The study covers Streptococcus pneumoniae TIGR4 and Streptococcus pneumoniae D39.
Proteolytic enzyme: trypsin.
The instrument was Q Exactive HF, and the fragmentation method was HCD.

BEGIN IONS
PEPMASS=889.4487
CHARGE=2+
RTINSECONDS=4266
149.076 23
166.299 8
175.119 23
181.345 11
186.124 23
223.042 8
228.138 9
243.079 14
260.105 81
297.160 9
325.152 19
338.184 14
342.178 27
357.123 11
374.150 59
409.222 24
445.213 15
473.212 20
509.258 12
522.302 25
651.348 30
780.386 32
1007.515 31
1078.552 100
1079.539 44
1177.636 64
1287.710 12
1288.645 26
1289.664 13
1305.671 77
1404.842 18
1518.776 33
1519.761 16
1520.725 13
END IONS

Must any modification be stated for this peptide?
No, none to report.

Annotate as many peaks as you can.
175.12 [y1 +R], 338.18 [y2 +Y], 409.22 [y3 +A], 522.30 [y4 +I], 651.35 [y5 +E], 780.39 [y6 +E], 1007.52 [y8 +NL], 1078.55 [y9 +A], 1177.64 [y10 +V], 1305.67 [y11 +Q], 1518.78 [y13 +NV], 260.11 [b2 +MQ], 374.15 [b3 +N], 473.21 [b4 +V], 1288.65 [y11-NH3], 243.08 [b2-NH3], 357.12 [b3-NH3], 342.18 [QNV internal]

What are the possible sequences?
MQNVQVANLEEIAYR
Reliability: 0.99